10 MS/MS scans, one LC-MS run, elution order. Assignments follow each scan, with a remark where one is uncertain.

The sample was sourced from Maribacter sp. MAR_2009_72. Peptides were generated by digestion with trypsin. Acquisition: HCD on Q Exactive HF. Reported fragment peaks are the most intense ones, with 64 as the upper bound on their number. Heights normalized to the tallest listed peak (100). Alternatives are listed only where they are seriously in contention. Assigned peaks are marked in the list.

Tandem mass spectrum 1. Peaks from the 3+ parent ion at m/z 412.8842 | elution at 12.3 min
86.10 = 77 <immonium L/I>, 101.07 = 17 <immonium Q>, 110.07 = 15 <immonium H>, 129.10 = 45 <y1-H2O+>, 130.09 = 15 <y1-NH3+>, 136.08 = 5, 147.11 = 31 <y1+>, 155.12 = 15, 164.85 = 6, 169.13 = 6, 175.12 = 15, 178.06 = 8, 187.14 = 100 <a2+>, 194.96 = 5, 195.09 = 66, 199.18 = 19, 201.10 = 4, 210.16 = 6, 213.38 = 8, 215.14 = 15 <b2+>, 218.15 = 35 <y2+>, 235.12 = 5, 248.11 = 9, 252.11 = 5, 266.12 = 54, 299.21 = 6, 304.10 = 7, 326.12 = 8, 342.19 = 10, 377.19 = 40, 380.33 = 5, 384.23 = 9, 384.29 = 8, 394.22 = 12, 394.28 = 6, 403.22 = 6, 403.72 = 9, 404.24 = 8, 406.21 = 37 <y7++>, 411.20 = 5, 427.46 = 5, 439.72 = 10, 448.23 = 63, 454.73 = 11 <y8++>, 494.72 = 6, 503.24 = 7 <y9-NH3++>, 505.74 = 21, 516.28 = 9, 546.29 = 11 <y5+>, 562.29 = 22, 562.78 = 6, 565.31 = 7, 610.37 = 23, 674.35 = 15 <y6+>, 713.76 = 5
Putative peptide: TLNPHQAEQAK
Probability correct: 0.95
PTMs: none
Calculated monoisotopic mass: 1235.6258 Da
Bonds covered: 7 of 10
Precursor neutral mass: 1235.631 Da

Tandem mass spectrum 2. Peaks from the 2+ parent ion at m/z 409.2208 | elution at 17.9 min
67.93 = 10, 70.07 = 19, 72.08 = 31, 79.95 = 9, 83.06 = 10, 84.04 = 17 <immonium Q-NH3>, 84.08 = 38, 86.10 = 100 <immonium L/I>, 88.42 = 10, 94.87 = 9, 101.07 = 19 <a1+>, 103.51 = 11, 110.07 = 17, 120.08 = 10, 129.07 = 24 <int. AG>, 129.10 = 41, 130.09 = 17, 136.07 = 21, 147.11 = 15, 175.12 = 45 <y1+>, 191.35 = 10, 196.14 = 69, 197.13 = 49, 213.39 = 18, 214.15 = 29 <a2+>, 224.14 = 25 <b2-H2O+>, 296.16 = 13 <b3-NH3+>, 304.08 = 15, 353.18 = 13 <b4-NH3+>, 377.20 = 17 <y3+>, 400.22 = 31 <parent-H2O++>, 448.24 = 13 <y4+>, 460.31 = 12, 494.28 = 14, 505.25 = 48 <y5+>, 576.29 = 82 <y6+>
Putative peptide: QIAGAMAR
Probability correct: 0.95
PTMs: none
Calculated monoisotopic mass: 816.4276 Da
Bonds covered: 5 of 7
Source protein: Phosphatidylserine decarboxylase proenzyme (psd, A0ABU7IX09)
Position in protein: 154-161
Precursor neutral mass: 816.427 Da

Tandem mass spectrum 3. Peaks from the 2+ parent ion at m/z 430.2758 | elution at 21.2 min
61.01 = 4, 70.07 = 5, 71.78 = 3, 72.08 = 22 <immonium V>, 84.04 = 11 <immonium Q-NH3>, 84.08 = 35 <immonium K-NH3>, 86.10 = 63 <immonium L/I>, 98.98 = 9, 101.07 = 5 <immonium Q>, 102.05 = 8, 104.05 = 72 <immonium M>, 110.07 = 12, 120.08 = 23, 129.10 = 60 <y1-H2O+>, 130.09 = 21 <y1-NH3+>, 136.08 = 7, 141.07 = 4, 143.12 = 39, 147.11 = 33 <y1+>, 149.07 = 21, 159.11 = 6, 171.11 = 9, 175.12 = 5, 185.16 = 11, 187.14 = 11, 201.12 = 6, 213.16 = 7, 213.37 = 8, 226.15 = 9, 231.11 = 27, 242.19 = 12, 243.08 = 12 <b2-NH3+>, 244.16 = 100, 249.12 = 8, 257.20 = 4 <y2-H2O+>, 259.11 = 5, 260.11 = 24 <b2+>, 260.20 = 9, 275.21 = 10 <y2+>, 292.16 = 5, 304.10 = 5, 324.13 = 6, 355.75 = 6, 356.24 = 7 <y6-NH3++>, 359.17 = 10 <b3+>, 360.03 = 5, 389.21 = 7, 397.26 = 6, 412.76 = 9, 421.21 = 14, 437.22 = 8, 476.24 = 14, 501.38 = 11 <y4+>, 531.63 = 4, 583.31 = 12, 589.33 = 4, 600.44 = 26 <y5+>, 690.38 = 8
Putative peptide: MQVLLKK
Probability correct: 0.25
Precursor neutral mass: 858.537 Da

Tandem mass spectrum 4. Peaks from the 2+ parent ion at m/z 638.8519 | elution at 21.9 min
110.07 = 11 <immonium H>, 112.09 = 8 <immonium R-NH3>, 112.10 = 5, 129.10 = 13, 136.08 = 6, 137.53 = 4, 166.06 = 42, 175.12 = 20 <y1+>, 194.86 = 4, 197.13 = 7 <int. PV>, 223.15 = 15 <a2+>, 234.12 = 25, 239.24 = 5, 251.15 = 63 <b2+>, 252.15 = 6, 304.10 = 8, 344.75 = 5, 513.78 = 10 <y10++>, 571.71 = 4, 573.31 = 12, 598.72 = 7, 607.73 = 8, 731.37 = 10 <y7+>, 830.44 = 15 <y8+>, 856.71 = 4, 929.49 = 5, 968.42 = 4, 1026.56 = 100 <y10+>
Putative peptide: IHPVVGTATPER
Probability correct: 0.95
PTMs: none
Calculated monoisotopic mass: 1275.6935 Da
Bonds covered: 4 of 11
Precursor neutral mass: 1275.689 Da

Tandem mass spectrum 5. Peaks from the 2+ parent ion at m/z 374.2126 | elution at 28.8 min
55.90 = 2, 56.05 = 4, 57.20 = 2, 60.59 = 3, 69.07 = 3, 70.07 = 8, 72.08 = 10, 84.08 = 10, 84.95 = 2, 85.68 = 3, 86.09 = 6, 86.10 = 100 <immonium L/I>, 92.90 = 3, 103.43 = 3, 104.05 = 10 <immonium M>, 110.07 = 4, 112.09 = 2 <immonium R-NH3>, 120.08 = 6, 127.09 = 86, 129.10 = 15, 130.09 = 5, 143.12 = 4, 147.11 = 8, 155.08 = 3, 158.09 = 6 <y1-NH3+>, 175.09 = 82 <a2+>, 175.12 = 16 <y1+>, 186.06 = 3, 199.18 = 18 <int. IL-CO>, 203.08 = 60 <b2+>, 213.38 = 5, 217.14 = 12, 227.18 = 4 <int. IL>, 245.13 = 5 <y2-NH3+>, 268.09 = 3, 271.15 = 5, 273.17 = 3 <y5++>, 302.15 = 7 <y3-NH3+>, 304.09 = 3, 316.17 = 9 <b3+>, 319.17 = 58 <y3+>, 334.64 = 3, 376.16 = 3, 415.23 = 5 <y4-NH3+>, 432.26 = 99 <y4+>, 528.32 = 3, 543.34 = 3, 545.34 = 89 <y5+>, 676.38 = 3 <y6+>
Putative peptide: AMILGSR
Probability correct: 0.85
PTMs: none
Calculated monoisotopic mass: 746.4109 Da
Bonds covered: 5 of 6
Precursor neutral mass: 746.411 Da

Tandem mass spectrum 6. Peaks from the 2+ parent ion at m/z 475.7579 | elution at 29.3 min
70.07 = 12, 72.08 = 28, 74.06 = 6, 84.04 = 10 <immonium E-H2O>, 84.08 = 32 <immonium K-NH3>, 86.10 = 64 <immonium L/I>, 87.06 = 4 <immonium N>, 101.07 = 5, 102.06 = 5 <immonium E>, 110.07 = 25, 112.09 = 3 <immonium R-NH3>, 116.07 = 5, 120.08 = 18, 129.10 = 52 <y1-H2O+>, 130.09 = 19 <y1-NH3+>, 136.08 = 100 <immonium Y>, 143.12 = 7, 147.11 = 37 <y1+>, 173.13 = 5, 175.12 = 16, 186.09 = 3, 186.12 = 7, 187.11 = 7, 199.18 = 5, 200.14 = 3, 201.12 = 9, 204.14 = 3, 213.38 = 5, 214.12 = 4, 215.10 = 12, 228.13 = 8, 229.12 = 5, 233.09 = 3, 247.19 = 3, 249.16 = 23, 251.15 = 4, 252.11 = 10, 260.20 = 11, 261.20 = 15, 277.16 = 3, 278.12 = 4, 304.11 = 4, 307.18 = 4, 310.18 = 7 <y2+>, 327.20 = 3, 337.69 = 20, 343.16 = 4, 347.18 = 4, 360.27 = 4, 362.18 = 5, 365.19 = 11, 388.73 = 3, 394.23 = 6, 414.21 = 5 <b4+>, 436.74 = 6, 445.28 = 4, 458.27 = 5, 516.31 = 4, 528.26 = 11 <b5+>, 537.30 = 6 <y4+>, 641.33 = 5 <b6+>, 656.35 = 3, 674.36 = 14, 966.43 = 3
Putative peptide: REGANLYK
Probability correct: 0.50
Precursor neutral mass: 949.501 Da

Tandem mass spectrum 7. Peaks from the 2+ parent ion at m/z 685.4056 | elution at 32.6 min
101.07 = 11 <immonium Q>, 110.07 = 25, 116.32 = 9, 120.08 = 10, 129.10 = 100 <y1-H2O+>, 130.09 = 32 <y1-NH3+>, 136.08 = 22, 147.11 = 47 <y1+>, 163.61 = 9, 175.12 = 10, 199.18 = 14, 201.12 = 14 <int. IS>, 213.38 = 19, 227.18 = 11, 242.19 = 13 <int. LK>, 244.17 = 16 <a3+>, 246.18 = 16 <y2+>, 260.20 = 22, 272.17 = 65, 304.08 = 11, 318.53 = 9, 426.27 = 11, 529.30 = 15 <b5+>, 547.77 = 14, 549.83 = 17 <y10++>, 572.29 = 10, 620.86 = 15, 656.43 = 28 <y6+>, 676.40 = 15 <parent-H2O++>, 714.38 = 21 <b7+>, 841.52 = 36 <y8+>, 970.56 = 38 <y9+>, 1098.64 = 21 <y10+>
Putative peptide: GTLKEGQPISLVK
Probability correct: 0.98
PTMs: none
Calculated monoisotopic mass: 1368.7977 Da
Bonds covered: 6 of 12
Source protein: Large ribosomal subunit assembly factor BipA (typA, A0ABU7INU8)
Position in protein: 227-239
Precursor neutral mass: 1368.797 Da

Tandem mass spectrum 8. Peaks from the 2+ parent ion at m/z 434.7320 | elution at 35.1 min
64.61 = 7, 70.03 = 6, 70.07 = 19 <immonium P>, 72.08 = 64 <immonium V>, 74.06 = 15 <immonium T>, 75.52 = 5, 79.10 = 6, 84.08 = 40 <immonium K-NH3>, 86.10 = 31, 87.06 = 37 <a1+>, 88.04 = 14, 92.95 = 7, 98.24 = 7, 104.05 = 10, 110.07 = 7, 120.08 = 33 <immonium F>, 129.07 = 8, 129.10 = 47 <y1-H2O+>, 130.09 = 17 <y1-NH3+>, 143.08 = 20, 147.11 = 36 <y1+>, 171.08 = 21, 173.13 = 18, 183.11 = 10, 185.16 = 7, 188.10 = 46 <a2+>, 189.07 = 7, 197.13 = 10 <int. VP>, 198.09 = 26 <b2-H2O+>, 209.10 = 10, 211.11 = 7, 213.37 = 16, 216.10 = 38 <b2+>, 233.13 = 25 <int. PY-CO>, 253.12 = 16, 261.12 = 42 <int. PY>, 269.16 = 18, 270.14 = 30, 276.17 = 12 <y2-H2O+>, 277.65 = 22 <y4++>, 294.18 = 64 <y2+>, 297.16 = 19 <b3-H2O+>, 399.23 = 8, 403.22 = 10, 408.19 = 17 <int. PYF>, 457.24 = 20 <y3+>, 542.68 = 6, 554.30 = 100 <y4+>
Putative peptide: NTVPYFK
Probability correct: 0.85
PTMs: none
Calculated monoisotopic mass: 867.4491 Da
Bonds covered: 5 of 6
Precursor neutral mass: 867.449 Da

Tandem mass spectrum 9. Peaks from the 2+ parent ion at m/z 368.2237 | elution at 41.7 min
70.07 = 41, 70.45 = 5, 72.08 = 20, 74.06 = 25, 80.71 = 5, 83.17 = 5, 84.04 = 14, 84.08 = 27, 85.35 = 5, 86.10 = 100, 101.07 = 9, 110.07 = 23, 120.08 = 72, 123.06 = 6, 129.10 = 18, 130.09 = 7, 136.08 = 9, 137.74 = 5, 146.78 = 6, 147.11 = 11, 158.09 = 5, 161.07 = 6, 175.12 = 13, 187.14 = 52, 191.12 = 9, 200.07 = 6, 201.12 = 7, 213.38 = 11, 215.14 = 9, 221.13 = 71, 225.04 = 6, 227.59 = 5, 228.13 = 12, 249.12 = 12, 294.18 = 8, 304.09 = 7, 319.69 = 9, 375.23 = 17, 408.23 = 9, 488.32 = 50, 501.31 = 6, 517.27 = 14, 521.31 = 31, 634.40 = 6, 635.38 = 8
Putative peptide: no confident match
Precursor neutral mass: 734.433 Da

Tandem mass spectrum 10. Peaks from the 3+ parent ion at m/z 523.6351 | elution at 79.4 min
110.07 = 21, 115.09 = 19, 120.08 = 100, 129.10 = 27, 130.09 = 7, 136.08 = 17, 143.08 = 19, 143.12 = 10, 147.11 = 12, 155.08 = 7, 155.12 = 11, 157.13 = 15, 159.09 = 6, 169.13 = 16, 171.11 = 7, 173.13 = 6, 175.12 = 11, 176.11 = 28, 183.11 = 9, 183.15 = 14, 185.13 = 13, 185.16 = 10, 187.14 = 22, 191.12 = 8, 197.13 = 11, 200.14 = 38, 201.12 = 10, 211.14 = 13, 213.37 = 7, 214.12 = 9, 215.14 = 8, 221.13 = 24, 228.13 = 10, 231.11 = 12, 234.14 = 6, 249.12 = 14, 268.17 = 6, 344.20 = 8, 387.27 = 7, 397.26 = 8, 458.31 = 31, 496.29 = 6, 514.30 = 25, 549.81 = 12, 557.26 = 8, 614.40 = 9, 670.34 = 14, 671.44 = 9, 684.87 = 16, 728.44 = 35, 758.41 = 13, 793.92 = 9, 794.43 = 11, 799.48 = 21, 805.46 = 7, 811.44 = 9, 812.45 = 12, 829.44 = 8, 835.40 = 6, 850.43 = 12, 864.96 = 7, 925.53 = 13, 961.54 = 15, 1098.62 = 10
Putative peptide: none found
Precursor neutral mass: 1567.883 Da